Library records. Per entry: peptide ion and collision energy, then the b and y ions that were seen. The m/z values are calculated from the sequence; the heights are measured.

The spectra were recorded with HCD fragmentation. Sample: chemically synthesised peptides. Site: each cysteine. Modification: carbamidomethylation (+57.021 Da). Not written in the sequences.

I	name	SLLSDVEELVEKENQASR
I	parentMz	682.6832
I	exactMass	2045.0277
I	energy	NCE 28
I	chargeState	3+
| m/e | rel_int | ion |
| ---: | ---: | ---: |
| 175.1190 | 1 | y1 |
| 201.1234 | 28 | b2 |
| 314.2074 | 5 | b3 |
| 401.2395 | 1 | b4 |
| 530.7727 | 2 | y9++ |
| 575.2896 | 2 | y5 |
| 587.3148 | 3 | y10++ |
| 651.8361 | 4 | y11++ |
| 704.3322 | 3 | y6 |
| 716.3574 | 12 | y12++ |
| 765.8915 | 11 | y13++ |
| 823.4050 | 22 | y14++ |
| 832.4272 | 4 | y7 |
| 866.9210 | 85 | y15++ |
| 923.4631 | 100 | y16++ |
| 961.4697 | 6 | y8 |
| 1060.5382 | 4 | y9 |
| 1173.6222 | 2 | y10 |

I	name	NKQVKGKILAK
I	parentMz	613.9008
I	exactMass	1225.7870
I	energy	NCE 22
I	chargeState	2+
| m/e | rel_int | ion |
| ---: | ---: | ---: |
| 147.1128 | 89 | y1 |
| 218.1499 | 39 | y2 |
| 243.1452 | 54 | b2 |
| 331.2340 | 26 | y3 |
| 371.2037 | 36 | b3 |
| 444.3181 | 9 | y4 |
| 470.2722 | 37 | b4 |
| 492.8318 | 26 | y9++ |
| 505.3295 | 15 | b9++ |
| 540.8480 | 100 | b10++ |
| 598.3671 | 27 | b5 |
| 629.4344 | 53 | y6 |
| 757.5294 | 34 | y7 |
| 856.5978 | 37 | y8 |
| 896.5676 | 11 | b8 |
| 984.6564 | 57 | y9 |
| 1009.6517 | 22 | b9 |
| 1080.6888 | 27 | b10 |

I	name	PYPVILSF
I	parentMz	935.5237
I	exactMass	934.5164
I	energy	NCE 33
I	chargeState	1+
| m/e | rel_int | ion |
| ---: | ---: | ---: |
| 166.0863 | 1 | y1 |
| 253.1183 | 15 | y2 |
| 261.1234 | 93 | b2 |
| 358.1761 | 47 | b3 |
| 366.2024 | 3 | y3 |
| 457.2445 | 100 | b4 |
| 479.2864 | 5 | y4 |
| 570.3286 | 58 | b5 |
| 675.4076 | 34 | y6 |
| 683.4127 | 24 | b6 |
| 770.4447 | 5 | b7 |
| 838.4709 | 4 | y7 |

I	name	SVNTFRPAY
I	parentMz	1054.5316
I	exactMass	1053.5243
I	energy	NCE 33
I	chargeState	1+
| m/e | rel_int | ion |
| ---: | ---: | ---: |
| 187.1077 | 8 | b2 |
| 253.1183 | 3 | y2 |
| 301.1506 | 17 | b3 |
| 350.1711 | 40 | y3 |
| 402.1983 | 27 | b4 |
| 506.2722 | 11 | y4 |
| 549.2667 | 7 | b5 |
| 653.3406 | 13 | y5 |
| 705.3679 | 100 | b6 |
| 754.3882 | 8 | y6 |
| 802.4206 | 2 | b7 |
| 868.4312 | 3 | y7 |
| 873.4577 | 12 | b8 |

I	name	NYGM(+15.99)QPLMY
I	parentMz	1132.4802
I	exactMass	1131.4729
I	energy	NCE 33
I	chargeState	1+
| m/e | rel_int | ion |
| ---: | ---: | ---: |
| 182.0812 | 6 | y1 |
| 278.1135 | 73 | b2 |
| 313.1216 | 76 | y2 |
| 335.1350 | 87 | b3 |
| 426.2057 | 7 | y3 |
| 482.1704 | 94 | b4 |
| 523.2585 | 100 | y4 |
| 610.2290 | 47 | b5 |
| 651.3171 | 12 | y5 |
| 707.2817 | 10 | b6 |
| 820.3658 | 17 | b7 |
| 951.4063 | 5 | b8 |

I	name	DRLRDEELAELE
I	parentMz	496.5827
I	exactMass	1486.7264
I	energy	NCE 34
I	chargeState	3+
| m/e | rel_int | ion |
| ---: | ---: | ---: |
| 148.0604 | 41 | y1 |
| 261.1445 | 9 | y2 |
| 328.6774 | 7 | b5++ |
| 393.1987 | 2 | b6++ |
| 457.7200 | 8 | b7++ |
| 514.2620 | 10 | b8++ |
| 549.7805 | 24 | b9++ |
| 614.3018 | 100 | b10++ |
| 656.3475 | 1 | b5 |
| 670.8439 | 11 | b11++ |

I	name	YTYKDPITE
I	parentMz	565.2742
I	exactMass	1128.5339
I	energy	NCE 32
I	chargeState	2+
| m/e | rel_int | ion |
| ---: | ---: | ---: |
| 148.0604 | 52 | y1 |
| 249.1081 | 100 | y2 |
| 265.1183 | 17 | b2 |
| 459.2449 | 19 | y4 |
| 671.3035 | 35 | b5 |
| 702.3668 | 10 | y6 |
| 768.3563 | 23 | b6 |
| 865.4302 | 21 | y7 |
| 881.4404 | 27 | b7 |
| 966.4778 | 15 | y8 |

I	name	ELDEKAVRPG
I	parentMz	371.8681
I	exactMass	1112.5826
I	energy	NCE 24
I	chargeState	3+
| m/e | rel_int | ion |
| ---: | ---: | ---: |
| 173.0921 | 25 | y2 |
| 314.2005 | 31 | y6++ |
| 329.1932 | 32 | y3 |
| 378.7218 | 26 | y7++ |
| 428.2616 | 40 | y4 |
| 436.2352 | 100 | y8++ |
| 492.7773 | 14 | y9++ |
| 499.2987 | 47 | y5 |
| 627.3937 | 6 | y6 |

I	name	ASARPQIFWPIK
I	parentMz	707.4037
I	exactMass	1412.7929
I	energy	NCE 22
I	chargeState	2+
| m/e | rel_int | ion |
| ---: | ---: | ---: |
| 147.1128 | 26 | y1 |
| 159.0764 | 3 | b2 |
| 357.2496 | 100 | y3 |
| 386.2146 | 10 | b4 |
| 436.2429 | 4 | b8++ |
| 529.2825 | 18 | b9++ |
| 543.3289 | 18 | y4 |
| 577.8089 | 33 | b10++ |
| 634.3510 | 6 | b11++ |
| 724.4100 | 12 | b7 |
| 871.4785 | 21 | b8 |
| 1028.5928 | 9 | y8 |
| 1057.5577 | 83 | b9 |
| 1267.6946 | 24 | b11 |

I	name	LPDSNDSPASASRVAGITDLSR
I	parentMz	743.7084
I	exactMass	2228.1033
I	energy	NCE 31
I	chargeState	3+
| m/e | rel_int | ion |
| ---: | ---: | ---: |
| 175.1190 | 9 | y1 |
| 211.1441 | 13 | b2 |
| 326.1711 | 13 | b3 |
| 375.2350 | 30 | y3 |
| 413.2031 | 6 | b4 |
| 527.2460 | 4 | b5 |
| 587.8306 | 4 | y11++ |
| 591.3097 | 4 | y5 |
| 623.3491 | 6 | y12++ |
| 642.2729 | 9 | b6 |
| 649.8022 | 2 | b13++ |
| 666.8651 | 9 | y13++ |
| 702.3837 | 6 | y14++ |
| 734.8550 | 2 | b15++ |
| 750.9101 | 100 | y15++ |
| 761.4152 | 9 | y7 |
| 763.3657 | 2 | b16++ |
| 794.4261 | 96 | y16++ |
| 832.4523 | 6 | y8 |
| 851.9396 | 38 | y17++ |
| 908.9610 | 34 | y18++ |
| 927.9451 | 6 | b19++ |
| 931.5208 | 2 | y9 |
| 952.4771 | 70 | y19++ |
| 1009.9905 | 96 | y20++ |
| 1058.5168 | 28 | y21++ |

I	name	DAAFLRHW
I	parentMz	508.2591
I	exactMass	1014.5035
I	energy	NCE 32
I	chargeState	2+
| m/e | rel_int | ion |
| ---: | ---: | ---: |
| 187.0713 | 97 | b2 |
| 205.0972 | 49 | y1 |
| 258.1085 | 59 | b3 |
| 306.1743 | 5 | y4++ |
| 342.1561 | 24 | y2 |
| 379.7085 | 30 | y5++ |
| 406.2141 | 7 | b7++ |
| 415.2270 | 44 | y6++ |
| 450.7456 | 23 | y7++ |
| 498.2572 | 36 | y3 |
| 611.3412 | 79 | y4 |
| 674.3621 | 26 | b6 |
| 758.4097 | 98 | y5 |
| 811.4210 | 31 | b7 |
| 829.4468 | 100 | y6 |
| 900.4839 | 7 | y7 |